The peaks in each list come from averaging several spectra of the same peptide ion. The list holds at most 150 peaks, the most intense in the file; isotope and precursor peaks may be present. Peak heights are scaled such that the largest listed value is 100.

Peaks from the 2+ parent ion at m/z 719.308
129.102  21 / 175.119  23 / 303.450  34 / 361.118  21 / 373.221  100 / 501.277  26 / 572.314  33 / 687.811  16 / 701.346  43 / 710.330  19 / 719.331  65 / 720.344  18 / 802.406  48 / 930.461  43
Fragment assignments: 373.221 -> y3, 802.406 -> y7, 930.461 -> y8, 572.314 -> y5, 501.277 -> y4, 175.119 -> y1, 361.118 -> b3
Proposed peptides:
  MDNM[Oxidation]QTEAQPTR	good, 90%
  M[Oxidation]DNMQTEAQPTR	speculative, 10%
Too few site-determining ions to place the modification firmly.
Calculated monoisotopic mass: 1436.6024 Da | Matched intensity: 58% | Bonds covered: 7 of 11 | Protein: HTH-type transcriptional regulator UidR (uidR, P0ACT6) | Location: 2-13 | Protein's organism: Escherichia coli | Order not fixed by the main ion series: M1-N3, T6-E7, P10-T11

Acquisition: Species sampled: Escherichia coli. The data were collected using HCD fragmentation.